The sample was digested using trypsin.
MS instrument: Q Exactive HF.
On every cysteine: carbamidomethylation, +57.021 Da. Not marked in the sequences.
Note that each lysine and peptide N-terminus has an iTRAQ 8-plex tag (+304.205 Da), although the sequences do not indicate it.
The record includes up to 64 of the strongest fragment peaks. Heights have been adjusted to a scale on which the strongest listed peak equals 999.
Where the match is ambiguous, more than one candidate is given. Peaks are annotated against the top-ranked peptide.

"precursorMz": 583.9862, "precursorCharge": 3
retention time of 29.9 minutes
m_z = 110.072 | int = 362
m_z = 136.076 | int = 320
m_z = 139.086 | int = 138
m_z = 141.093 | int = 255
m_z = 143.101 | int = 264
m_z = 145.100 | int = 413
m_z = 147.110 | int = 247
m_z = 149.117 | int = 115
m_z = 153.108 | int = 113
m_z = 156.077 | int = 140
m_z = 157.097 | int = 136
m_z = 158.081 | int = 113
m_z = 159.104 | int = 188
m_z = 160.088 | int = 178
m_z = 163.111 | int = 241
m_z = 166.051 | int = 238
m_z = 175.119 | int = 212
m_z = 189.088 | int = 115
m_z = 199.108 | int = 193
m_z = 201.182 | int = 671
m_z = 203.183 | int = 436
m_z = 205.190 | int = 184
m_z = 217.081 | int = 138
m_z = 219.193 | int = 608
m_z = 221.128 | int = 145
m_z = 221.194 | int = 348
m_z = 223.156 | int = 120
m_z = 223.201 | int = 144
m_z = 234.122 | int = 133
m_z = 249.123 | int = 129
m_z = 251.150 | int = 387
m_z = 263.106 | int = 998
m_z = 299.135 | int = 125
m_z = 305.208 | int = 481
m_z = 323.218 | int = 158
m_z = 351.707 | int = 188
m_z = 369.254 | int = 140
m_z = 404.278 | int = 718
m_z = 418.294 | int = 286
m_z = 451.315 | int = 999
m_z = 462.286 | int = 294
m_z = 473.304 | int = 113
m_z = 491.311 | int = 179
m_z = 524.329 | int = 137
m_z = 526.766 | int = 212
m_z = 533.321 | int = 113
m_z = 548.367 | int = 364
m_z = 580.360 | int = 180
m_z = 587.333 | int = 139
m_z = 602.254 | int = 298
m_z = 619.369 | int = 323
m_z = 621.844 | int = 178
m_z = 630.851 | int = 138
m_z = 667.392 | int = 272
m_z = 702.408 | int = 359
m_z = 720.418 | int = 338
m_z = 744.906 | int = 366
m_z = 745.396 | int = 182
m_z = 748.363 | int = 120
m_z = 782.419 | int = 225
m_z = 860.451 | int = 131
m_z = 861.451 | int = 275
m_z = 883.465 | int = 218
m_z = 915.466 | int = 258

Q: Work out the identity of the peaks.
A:
451.315 y1 +K
580.360 y2 +E
667.392 y3 +S
782.419 y4 +D
883.465 y5 +T
404.278 b1 +V
491.311 b2 +S
619.369 b3 +Q
720.418 b4 +T
473.304 b2-18
702.408 b4-18

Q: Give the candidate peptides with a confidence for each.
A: {"VSQTFTDSEK": "near certain"}